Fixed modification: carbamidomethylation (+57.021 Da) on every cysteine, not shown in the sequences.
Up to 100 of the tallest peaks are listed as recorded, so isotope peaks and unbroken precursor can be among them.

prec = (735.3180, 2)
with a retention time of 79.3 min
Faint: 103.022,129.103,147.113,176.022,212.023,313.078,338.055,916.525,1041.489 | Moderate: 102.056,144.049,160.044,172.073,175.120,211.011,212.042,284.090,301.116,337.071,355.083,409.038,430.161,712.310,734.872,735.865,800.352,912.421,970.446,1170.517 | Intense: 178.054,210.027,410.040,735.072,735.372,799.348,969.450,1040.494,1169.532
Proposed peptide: NGEEAGLSGSFMDR
Match probability: 0.99
Runners-up: none
PTMs: none
Formula: C59H92N18O24S
Theoretical neutral mass: 1468.6253 Da
Precursor mass error: -2.6 ppm
Intensity explained: 45%
Bond coverage: 8 of 13
Observed mass: 1468.621 Da
Fragment annotation:
969.450 → y9
799.348 → y7
1040.494 → y10
1169.532 → y11
301.116 → b3
712.310 → y6
175.120 → y1
172.073 → b2
970.446 → y9 13C
912.421 → y8
102.056 → imm E
284.090 → b3-NH3
430.161 → b4
800.352 → y7 13C
1041.489 → y10 13C

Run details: The protease here was trypsin. Data acquired on Q Exactive.